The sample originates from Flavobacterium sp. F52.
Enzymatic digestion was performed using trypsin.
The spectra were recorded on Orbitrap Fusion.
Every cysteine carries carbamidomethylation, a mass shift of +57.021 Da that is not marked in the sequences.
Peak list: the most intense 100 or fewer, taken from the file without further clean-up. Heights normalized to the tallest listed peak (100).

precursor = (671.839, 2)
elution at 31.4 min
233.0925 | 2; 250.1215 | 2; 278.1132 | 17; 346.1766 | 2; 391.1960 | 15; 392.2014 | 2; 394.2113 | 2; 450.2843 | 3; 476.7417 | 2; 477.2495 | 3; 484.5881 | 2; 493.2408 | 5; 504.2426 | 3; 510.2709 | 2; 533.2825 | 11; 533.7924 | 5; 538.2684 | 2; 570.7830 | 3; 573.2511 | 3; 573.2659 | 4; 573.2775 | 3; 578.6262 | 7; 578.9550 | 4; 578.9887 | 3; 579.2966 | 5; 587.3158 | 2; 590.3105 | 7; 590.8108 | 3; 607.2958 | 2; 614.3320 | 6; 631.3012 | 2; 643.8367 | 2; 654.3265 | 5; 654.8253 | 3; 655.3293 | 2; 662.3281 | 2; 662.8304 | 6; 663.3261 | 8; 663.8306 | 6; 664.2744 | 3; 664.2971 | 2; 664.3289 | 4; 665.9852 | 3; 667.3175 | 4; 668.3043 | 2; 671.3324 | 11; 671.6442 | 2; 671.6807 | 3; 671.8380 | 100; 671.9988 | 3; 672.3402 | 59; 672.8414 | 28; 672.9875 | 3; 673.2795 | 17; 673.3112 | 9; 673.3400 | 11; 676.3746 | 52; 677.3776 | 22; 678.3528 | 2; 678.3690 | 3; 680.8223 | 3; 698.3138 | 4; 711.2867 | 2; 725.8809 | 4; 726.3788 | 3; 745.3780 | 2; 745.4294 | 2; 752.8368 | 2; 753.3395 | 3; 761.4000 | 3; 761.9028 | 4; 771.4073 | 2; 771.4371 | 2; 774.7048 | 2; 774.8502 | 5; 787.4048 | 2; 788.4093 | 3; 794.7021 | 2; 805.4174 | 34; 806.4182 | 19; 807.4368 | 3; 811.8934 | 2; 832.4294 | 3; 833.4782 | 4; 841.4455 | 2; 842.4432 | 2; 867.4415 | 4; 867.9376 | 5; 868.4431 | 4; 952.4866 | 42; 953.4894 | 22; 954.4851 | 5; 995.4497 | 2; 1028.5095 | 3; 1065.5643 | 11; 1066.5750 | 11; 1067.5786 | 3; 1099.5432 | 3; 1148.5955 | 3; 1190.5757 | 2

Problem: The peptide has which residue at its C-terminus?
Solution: R (arginine).

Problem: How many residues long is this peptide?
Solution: Number of residues: 10.

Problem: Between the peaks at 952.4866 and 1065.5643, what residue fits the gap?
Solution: The two peaks differ by 113.0777; this matches leucine or isoleucine (L/I), residue mass 113.0841.

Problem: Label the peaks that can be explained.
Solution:
  250.1215 a2
  278.1132 b2
  391.1960 b3
  392.2014 b3 13C
  394.2113 y6-H2O²⁺
  450.2843 y3
  476.7417 y7²⁺
  504.2426 internal NLFE
  510.2709 a4
  533.2825 y8²⁺
  538.2684 b4
  590.3105 y9²⁺
  590.8108 y9²⁺ 13C
  662.8304 p-H2O²⁺
  663.3261 p-NH3²⁺
  663.8306 p-NH3²⁺ 13C
  664.3289 p-NH3²⁺ 13C2
  667.3175 b5
  671.8380 p²⁺
  672.3402 p²⁺ 13C
  672.8414 p²⁺ 13C2
  676.3746 y5
  677.3776 y5 13C
  787.4048 y6-H2O
  805.4174 y6
  806.4182 y6 13C
  952.4866 y7
  953.4894 y7 13C
  954.4851 y7 13C2
  1065.5643 y8
  1066.5750 y8 13C
  1067.5786 y8 13C2

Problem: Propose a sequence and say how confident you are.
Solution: YNLFEPEFKR (0.99)

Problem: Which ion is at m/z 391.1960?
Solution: The peak at m/z 391.1960 is b3: the first 3 residues (YNL), charge 1+.